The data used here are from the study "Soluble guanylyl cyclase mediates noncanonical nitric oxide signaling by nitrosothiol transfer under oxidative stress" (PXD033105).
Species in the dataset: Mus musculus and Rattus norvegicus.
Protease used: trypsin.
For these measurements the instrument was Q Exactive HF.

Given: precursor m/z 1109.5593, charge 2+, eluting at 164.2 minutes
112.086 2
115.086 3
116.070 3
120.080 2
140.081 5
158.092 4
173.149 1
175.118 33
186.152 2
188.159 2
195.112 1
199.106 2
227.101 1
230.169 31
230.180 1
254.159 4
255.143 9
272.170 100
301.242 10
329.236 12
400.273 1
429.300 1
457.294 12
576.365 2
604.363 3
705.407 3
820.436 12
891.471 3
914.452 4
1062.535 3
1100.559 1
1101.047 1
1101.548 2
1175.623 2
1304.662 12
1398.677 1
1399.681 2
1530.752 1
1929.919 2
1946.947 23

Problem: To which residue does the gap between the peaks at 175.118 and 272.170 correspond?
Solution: With a residue mass of 97.053, proline (P) matches the gap of 97.052.

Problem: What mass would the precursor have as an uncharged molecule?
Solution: From (m/z − 1.00728) × 2 we get 2217.104 Da.

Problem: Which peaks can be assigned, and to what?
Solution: 272.170 -> y2; 175.118 -> y1; 230.169 -> intact tag; 1946.947 -> b16; 457.294 -> b2; 820.436 -> b5; 1304.662 -> b10; 329.236 -> b1; 301.242 -> a1; 255.143 -> y2-NH3; 158.092 -> y1-NH3; 914.452 -> y8; 254.159 -> y2-H2O; 1062.535 -> b8; 604.363 -> b3; 891.471 -> b6; 705.407 -> b4; 112.086 -> immonium R-NH3; 1101.548 -> precursor-NH3++ isotope; 1929.919 -> b16-NH3; 199.106 -> int(EP-CO); 1175.623 -> b9; 120.080 -> immonium F; 1399.681 -> y13 isotope; 576.365 -> a3; 1101.047 -> precursor-NH3++; 1398.677 -> y13; 227.101 -> int(EP); 429.300 -> a2; 1100.559 -> precursor-H2O++; 1530.752 -> b12

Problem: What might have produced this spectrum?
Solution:
1) [+229.1629]-VQFTDAGNLEPETSLDPR, firm

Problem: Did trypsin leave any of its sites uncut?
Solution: No missed cleavages.

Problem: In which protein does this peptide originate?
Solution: Centromere/kinetochore protein zw10 homolog (Zw10, Q4V8C2, Rattus norvegicus), residues 451 to 468.